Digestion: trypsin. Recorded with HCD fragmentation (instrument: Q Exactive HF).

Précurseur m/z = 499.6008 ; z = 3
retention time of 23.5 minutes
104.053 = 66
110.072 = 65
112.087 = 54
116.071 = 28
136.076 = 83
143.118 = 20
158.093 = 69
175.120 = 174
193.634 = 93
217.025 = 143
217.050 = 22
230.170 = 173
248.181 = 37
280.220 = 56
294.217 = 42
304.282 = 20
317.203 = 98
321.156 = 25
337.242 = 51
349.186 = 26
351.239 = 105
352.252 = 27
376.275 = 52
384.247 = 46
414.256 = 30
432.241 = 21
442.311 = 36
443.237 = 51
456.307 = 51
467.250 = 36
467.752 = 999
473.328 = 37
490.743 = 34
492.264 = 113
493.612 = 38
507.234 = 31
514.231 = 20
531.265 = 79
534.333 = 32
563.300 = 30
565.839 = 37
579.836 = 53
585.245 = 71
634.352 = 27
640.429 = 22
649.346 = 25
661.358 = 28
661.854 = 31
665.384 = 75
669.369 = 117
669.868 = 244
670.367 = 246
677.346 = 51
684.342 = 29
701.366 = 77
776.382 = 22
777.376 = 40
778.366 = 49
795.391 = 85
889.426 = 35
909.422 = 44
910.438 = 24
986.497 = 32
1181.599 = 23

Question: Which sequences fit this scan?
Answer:
1) [TMT6plex]-SPPPGMGLNQNR | 99%

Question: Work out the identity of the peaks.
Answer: immonium M 104.053 | immonium R-NH3 112.087 | y1-NH3+ 158.093 | y1+ 175.120 | whole tag 230.170 | b1+ 317.203 | b2+ 414.256 | y4+ 531.265 | b5+ 665.384 | y6-NH3+ 684.342 | y6+ 701.366 | y8+ 889.426

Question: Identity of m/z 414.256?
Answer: The peak at m/z 414.256 is the ion b2+, which here means the first 2 residues (SP), charge 1+.

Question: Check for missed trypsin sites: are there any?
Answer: No missed sites.

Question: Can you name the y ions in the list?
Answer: y1, y4, y6 and y8.

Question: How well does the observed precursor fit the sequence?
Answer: The error is +2.5 ppm relative to the theoretical m/z of 499.5996.